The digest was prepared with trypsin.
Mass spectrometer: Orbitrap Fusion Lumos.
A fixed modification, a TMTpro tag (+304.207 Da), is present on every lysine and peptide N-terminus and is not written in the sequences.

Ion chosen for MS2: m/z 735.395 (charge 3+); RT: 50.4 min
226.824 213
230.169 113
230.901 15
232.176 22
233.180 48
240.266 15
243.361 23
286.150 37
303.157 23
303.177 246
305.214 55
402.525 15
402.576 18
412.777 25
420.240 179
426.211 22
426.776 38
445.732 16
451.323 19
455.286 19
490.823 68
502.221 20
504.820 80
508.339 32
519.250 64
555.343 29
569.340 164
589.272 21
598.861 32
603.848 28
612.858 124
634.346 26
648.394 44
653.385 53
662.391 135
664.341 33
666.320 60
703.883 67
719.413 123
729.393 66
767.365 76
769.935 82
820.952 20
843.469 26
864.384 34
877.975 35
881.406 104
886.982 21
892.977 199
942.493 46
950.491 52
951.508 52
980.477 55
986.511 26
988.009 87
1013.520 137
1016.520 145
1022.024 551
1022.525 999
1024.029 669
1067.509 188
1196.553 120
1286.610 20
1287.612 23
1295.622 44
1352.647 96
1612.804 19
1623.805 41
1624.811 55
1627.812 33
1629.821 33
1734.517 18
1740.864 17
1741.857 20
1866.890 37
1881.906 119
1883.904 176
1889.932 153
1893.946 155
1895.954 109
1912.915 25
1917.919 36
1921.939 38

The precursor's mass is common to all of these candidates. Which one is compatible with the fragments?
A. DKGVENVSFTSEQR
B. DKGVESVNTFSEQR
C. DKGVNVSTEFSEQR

(B)
Matched b and y ions per candidate: 17 for A, 23 for B and 15 for C.

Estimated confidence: 0.99
Peaks accounted for: 286.150 -> y_2-NH3, 303.177 -> y_2, 305.214 -> intact tag, 420.240 -> b_1, 426.776 -> b_2++, 455.286 -> b_3++, 502.221 -> y_4-NH3, 504.820 -> b_4++, 519.250 -> y_4, 569.340 -> b_5++, 603.848 -> b_6-H2O++, 612.858 -> b_6++, 653.385 -> b_7-H2O++, 662.391 -> b_7++, 666.320 -> y_5, 719.413 -> b_8++, 729.393 -> p-H2O+++, 767.365 -> y_6, 769.935 -> b_9++, 843.469 -> b_10++, 864.384 -> y_7-NH3, 877.975 -> b_11-H2O++, 881.406 -> y_7, 886.982 -> b_11++, 892.977 -> y_13++, 951.508 -> b_12++, 980.477 -> y_8, 1067.509 -> y_9, 1196.553 -> y_10, 1295.622 -> y_11, 1352.647 -> y_12